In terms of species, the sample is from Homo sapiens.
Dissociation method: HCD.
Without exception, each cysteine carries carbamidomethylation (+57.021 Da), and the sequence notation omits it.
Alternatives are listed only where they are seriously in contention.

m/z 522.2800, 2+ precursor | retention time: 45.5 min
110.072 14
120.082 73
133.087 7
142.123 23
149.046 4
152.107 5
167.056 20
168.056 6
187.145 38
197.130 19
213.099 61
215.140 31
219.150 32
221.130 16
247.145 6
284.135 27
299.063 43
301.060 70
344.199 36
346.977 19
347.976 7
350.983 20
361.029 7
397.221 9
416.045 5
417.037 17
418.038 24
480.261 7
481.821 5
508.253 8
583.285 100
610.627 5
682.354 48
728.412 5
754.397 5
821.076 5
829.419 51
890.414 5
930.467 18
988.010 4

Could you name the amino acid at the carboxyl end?
It is glycine (G).

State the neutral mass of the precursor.
Using (m/z − 1.00728) × 2, the mass is 1042.545 Da.

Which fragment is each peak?
mz,ion
110.072,imm(H)
120.082,imm(F)
187.145,a(2)
197.130,b(2)-H2O
213.099,y(2)
215.140,b(2)
219.150,internal-FV-CO
247.145,internal-FV
284.135,y(3)
344.199,b(3)-H2O
397.221,y(4)
508.253,y(5)-H2O
583.285,y(6)
682.354,y(7)
829.419,y(8)
930.467,y(9)

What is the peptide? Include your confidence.
LTFVGELAHG (0.99)

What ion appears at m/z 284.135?
The identity of the m/z 284.135 peak is y(3): the last 3 residues (AHG), charge 1+.

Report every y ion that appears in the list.
y2, y3, y4, y6, y7, y8 and y9.

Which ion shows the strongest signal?
The signal at m/z 583.285 is annotated y(6): the last 6 residues (GELAHG), charge 1+.